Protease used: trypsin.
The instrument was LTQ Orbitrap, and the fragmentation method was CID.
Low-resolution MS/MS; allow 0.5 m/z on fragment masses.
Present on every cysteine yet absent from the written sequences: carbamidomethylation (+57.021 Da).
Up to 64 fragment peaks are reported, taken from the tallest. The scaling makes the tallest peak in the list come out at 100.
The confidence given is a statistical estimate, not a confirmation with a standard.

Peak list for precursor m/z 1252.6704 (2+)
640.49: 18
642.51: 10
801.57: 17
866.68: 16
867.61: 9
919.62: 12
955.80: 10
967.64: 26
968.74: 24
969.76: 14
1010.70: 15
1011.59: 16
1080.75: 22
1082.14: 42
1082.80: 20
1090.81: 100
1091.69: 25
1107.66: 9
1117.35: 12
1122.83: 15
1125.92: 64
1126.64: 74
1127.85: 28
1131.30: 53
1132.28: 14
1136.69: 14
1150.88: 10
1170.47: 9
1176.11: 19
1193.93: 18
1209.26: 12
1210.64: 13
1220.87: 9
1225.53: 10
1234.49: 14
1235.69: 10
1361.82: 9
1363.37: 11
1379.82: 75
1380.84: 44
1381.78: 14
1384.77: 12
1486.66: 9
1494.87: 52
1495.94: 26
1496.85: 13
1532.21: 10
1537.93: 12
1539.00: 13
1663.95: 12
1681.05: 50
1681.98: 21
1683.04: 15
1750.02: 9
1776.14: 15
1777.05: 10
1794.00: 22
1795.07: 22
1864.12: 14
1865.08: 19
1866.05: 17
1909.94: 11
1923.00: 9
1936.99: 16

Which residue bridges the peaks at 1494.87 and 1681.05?
Here the gap is 186.18, a match for tryptophan (W) with its residue mass of 186.08.

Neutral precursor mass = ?
Result 2503.326 Da; calc: (m/z − 1.00728) × 2.

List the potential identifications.
- GPVAPAFALWDGELLTHSGLEVPK: 0.90

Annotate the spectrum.
y6 at 642.51, y8 at 866.68, y9 at 967.64, y10 at 1080.75, y11 at 1193.93, y13 at 1379.82, y14 at 1494.87, y15 at 1681.05, y16 at 1794.00, y17 at 1865.08, y20^2+ at 1090.81, b7 at 640.49, b10 at 1010.70, b15 at 1537.93, b22^2+ at 1131.30, y13-H2O at 1361.82, y15-NH3 at 1663.95, b11-H2O at 1107.66, y21^2+ or b11 at 1125.92, b17 or y16-H2O at 1776.14, y8 isotope at 867.61, y13 isotope at 1380.84, y14 isotope at 1495.94, b15 isotope at 1539.00, y15 isotope at 1681.98, y16 isotope at 1795.07, y17 isotope at 1866.05

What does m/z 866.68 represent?
That peak, m/z 866.68, is y8: the last 8 residues (HSGLEVPK), charge 1+.

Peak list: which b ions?
b7, b10, b15 and b22.

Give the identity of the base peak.
m/z 1090.81 represents y20^2+, namely the last 20 residues (PAFALWDGELLTHSGLEVPK), charge 2+.